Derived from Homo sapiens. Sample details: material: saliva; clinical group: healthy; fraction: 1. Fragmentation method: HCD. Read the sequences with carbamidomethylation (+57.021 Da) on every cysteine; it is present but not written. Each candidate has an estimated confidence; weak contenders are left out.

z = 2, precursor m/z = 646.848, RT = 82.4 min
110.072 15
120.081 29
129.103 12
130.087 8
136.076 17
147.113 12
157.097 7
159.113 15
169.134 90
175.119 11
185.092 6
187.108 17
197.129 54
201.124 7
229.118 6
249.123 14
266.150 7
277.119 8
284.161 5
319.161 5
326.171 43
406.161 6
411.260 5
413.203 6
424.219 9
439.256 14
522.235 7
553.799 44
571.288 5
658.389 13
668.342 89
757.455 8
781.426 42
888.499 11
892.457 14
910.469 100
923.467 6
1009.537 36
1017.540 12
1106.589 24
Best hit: VSPVELPFGGYK
Confidence: firm
Modifications: none; Molecular formula: C62H93N13O17; Share of listed intensity explained: 86%; Cleavages seen: 8 of 11; Protein's organism: Homo sapiens; Observed mass: 1291.681 Da; Order not fixed by the main ion series: V1-S2, G9-Y11
Marked peaks: 120.081 imm F, 129.103 y1-H2O, 130.087 y1-NH3, 136.076 imm Y, 147.113 y1, 157.097 internal SP-CO, 159.113 a2, 169.134 internal PV-CO, 185.092 internal SP, 187.108 b2, 197.129 internal PV, 201.124 internal VE-CO, 229.118 internal VE, 266.150 b3-H2O, 284.161 b3, 326.171 internal PVE, 413.203 internal SPVE, 424.219 y4, 439.256 internal PVEL, 522.235 internal PFGGY, 553.799 y10++, 571.288 y5, 668.342 y6, 781.426 y7, 892.457 y8-H2O, 910.469 y8, 1009.537 y9, 1106.589 y10